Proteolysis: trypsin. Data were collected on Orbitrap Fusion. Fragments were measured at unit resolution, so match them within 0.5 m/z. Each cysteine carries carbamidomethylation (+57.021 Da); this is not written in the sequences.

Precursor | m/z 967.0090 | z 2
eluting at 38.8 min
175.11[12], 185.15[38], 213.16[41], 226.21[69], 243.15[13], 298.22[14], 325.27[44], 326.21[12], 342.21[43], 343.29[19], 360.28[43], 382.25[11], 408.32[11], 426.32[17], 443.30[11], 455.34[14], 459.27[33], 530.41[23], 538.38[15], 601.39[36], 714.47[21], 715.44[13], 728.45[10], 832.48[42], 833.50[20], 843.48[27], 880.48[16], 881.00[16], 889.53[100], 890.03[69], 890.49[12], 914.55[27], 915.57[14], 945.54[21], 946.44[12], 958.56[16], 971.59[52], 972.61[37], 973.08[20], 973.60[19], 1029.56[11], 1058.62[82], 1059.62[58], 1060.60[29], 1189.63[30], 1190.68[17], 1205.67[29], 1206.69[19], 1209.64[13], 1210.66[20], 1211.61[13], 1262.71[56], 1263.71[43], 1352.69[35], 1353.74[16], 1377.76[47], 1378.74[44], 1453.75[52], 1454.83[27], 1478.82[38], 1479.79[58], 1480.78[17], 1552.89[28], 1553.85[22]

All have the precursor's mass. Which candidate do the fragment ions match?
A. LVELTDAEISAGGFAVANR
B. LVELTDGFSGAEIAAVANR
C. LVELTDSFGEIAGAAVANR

B; LVELTDGFSGAEIAAVANR.

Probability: 0.99
Interpreted peaks:
- 175.11: y1
- 360.28: y3
- 459.27: y4
- 530.41: y5
- 601.39: y6
- 714.47: y7
- 843.48: y8
- 914.55: y9
- 971.59: y10
- 1058.62: y11
- 1205.67: y12
- 1262.71: y13
- 1377.76: y14
- 1478.82: y15
- 213.16: b2
- 455.34: b4
- 728.45: b7
- 538.38: b5-H2O
- 185.15: a2
- 342.21: b3 or y3-H2O
- 915.57: y9 13C
- 972.61: y10 13C
- 1059.62: y11 13C
- 1206.69: y12 13C
- 1263.71: y13 13C
- 1378.74: y14 13C